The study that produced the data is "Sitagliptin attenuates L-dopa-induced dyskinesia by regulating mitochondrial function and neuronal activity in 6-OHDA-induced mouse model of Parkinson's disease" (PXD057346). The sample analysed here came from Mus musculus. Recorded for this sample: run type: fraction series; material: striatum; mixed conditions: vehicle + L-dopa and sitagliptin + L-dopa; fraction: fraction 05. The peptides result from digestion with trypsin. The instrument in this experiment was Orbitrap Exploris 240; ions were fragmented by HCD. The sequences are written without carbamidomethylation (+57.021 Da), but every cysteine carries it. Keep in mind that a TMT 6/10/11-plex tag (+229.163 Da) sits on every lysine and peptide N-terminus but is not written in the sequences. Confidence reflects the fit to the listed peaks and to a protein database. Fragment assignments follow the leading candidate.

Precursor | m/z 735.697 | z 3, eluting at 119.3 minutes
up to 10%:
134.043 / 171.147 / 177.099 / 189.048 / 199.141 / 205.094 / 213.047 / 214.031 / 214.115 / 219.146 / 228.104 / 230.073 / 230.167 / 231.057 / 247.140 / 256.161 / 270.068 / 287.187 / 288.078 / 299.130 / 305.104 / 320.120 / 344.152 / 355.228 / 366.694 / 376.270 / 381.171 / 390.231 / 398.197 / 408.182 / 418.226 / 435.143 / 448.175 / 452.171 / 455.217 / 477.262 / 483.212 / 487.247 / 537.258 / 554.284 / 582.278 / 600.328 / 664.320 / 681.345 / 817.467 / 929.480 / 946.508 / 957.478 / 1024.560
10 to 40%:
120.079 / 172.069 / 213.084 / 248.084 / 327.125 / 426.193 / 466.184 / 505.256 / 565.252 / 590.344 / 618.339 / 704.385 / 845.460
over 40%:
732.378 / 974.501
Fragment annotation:
120.079 imm(F)
134.043 y1
171.147 VV-CO internal
172.069 GN internal
177.099 FG-CO internal
199.141 VV internal
205.094 FG internal
213.084 PD internal
214.115 NV internal
219.146 VF-CO internal
230.073 y2-H2O
230.167 whole tag
231.057 y2-NH3
247.140 VF internal
248.084 y2
256.161 VGV internal
287.187 b1
288.078 y3-NH3
305.104 y3
327.125 PDN internal
355.228 VGVV internal
390.231 a2
418.226 b2
426.193 PDNV internal
435.143 y4-NH3
452.171 y4
477.262 a3
483.212 PDNVG internal
487.247 b3-H2O
505.256 b3
582.278 PDNVGV internal
590.344 a4
600.328 b4-H2O
618.339 b4
704.385 a5
732.378 b5
817.467 a6
845.460 b6
946.508 a7
957.478 b7-NH3
974.501 b7
Best match: GMSLNLEPDNVGVVVFGND
Confidence in the match: near certain
Other contenders: nothing close
Mods: only the fixed ones
Cleavages seen: 11 of 18
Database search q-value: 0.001
Protein's organism: Mus musculus
Order not fixed by the main ion series: P8-V15